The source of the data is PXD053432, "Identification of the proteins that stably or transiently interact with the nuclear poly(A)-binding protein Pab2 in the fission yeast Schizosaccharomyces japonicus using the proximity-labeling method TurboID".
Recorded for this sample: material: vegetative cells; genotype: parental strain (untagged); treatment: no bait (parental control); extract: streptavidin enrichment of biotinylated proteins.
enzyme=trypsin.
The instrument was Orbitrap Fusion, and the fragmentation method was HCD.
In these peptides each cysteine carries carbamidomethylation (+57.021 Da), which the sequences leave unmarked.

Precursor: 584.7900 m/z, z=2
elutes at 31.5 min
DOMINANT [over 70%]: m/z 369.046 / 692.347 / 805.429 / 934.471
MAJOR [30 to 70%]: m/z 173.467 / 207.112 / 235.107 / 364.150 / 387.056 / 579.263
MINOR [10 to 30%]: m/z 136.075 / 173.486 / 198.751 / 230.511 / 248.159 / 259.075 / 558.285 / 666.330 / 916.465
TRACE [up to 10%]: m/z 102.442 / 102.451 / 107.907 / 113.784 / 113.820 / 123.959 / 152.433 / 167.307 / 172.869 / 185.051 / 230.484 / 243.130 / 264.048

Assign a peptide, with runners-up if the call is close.
AYEILSDETK (99%)

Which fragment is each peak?
136.075  imm. Y
207.112  a2+
235.107  b2+
248.159  y2+
364.150  b3+
579.263  y5+
692.347  y6+
805.429  y7+
916.465  y8-H2O+
934.471  y8+

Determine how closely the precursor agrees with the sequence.
Error in ppm: -0.4 (calculated m/z 584.7902).

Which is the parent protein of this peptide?
Zuotin (zuo1, B6K3B0), residues 148 to 157.